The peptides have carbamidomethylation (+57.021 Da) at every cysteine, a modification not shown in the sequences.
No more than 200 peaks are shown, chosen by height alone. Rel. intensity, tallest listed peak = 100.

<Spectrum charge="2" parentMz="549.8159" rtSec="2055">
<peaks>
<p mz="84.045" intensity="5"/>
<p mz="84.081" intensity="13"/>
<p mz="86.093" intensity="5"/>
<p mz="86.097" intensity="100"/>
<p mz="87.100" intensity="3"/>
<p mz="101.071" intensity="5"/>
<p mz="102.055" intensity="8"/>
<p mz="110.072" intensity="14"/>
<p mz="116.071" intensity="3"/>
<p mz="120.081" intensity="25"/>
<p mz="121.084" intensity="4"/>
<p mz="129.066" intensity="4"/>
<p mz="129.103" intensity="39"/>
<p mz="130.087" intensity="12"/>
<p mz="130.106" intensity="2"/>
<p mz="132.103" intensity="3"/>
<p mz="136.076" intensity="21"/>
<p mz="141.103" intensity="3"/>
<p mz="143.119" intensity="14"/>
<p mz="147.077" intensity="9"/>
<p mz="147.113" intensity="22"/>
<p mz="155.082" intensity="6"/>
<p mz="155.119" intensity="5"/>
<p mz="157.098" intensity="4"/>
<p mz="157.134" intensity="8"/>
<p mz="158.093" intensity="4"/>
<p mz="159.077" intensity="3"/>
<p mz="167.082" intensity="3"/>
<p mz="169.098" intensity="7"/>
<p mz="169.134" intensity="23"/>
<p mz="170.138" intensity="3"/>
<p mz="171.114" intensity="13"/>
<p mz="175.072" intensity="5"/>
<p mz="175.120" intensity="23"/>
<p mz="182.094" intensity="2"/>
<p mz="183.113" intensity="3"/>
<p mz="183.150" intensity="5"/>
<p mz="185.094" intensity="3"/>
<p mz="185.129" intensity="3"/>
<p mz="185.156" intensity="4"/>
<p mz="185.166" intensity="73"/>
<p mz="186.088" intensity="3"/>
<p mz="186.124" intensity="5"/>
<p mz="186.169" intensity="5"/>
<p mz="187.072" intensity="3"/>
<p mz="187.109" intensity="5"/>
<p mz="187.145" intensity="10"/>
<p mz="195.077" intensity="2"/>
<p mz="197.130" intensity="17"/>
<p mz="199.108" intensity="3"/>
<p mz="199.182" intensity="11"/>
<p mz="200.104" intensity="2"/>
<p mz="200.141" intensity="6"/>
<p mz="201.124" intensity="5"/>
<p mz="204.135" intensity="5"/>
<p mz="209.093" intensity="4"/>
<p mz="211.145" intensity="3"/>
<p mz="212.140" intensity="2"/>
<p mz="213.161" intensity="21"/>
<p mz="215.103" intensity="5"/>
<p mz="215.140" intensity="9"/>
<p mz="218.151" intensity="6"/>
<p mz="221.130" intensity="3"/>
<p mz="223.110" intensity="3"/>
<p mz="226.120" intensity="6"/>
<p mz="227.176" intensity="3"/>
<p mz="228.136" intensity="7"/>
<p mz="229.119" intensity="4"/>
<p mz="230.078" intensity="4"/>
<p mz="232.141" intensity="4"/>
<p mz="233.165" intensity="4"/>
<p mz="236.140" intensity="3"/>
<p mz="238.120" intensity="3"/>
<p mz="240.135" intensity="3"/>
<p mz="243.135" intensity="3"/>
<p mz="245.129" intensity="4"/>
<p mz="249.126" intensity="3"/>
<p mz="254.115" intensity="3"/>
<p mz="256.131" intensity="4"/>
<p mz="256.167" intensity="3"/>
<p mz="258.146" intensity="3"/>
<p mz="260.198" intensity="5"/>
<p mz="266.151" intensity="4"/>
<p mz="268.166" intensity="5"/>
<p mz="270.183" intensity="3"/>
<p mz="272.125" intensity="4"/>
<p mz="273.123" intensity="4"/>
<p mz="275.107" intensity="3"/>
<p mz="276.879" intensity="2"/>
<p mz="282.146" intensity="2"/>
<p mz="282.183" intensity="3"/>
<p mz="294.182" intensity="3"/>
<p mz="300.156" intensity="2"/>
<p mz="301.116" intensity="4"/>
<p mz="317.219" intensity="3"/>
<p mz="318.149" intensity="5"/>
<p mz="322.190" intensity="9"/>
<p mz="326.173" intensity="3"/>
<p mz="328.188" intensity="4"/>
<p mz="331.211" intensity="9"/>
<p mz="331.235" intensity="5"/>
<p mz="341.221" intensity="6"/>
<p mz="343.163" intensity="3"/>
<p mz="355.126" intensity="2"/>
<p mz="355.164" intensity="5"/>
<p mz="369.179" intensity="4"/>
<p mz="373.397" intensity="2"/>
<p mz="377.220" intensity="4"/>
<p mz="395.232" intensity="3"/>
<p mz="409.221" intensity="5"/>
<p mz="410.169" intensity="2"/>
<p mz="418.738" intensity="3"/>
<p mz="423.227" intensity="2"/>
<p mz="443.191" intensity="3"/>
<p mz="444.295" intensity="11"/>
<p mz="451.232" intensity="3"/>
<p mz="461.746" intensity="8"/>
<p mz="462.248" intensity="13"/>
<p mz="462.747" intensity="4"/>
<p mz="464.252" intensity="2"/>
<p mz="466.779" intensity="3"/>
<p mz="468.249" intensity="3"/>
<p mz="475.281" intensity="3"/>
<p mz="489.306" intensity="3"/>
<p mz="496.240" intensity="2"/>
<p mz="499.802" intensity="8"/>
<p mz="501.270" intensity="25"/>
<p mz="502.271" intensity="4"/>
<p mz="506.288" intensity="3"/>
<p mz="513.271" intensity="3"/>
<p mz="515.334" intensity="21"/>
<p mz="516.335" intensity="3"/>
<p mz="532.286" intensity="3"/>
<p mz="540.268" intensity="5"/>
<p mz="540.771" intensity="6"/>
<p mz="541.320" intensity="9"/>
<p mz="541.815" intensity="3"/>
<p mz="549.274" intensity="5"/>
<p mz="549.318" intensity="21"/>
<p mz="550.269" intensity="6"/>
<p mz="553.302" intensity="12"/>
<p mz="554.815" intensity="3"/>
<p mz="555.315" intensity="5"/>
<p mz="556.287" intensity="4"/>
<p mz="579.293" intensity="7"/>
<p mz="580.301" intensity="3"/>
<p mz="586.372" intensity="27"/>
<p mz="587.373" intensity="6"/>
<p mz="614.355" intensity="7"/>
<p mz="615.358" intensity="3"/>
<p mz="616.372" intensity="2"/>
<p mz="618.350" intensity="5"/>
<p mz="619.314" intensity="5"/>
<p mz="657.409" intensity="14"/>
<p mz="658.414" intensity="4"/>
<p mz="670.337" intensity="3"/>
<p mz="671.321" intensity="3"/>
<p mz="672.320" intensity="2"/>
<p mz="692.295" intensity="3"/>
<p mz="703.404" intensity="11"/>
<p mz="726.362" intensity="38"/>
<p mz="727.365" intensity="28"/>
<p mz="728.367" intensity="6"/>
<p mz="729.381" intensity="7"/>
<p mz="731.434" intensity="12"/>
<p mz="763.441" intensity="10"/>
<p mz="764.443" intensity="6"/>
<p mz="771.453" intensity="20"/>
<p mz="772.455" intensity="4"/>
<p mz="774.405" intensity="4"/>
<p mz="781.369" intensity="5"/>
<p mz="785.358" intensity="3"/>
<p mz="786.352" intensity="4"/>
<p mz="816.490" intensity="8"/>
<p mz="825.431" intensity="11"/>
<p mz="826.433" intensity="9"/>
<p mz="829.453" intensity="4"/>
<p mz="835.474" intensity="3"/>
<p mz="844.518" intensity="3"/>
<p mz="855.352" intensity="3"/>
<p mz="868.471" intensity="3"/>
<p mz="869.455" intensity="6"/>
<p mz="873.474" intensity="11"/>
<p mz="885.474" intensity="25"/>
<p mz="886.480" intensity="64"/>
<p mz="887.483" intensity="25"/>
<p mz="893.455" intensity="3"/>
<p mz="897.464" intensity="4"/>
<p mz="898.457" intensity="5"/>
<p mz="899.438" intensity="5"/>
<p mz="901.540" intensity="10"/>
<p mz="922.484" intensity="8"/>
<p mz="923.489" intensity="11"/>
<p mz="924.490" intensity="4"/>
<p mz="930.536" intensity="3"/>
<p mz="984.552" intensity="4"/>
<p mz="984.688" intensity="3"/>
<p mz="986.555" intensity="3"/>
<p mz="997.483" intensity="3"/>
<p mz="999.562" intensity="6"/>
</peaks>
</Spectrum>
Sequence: VLDNAAAIVGR
Match confidence: near certain, 99%
Could also be: -
Modifications: none | Molecular formula: C47H83N15O15 | Matched intensity: 31% | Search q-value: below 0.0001 | Neutral mass: 1097.617 Da | Stretches of unproven order: none
Ions assigned: immonium L/I at 86.10, a2 at 185.17, y9 at 886.48, y6 at 586.37, y9 iso1 at 887.48, y1 at 175.12, y5 at 515.33, b2 at 213.16, y8 at 771.45, y7 at 657.41, y4 at 444.30, y3 at 331.21, internal AIVG at 341.22, y9-NH3 at 869.46, y10 at 999.56, y6 iso1 at 587.37, a2 iso1 at 186.17, y8 iso1 at 772.46, b3 at 328.19, y1-NH3 at 158.09, internal DNA at 301.12, y2 at 232.14, y7 iso1 at 658.41, internal AAI at 256.17, y5 iso1 at 516.34, immonium L/I iso1 at 87.10, internal IVG at 270.18, y9-H2O at 868.47, b5 at 513.27, internal LDN at 343.16, b5-NH3 at 496.24
Another precursor seems to contribute: SSPVFQEFR [z=2] - b2 at 175.07, b3 at 272.13, y2 at 322.19, y3 at 451.23, y4 at 579.29, y5 at 726.36, y6 at 825.43, y7 at 922.48

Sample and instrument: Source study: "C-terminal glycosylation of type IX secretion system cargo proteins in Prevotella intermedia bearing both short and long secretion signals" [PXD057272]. Origin (species): Prevotella intermedia ATCC 25611 = DSM 20706. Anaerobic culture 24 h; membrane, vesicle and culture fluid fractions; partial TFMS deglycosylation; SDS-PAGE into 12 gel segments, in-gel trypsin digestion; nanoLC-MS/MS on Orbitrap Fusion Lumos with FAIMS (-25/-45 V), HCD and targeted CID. Sample conditions: strain: ATCC 25611; medium: brain-heart infusion and tryptic soy broth with hemin, vitamin K and cysteine; time: 24 h growth. Protease: trypsin. MS instrument: Orbitrap Fusion Lumos.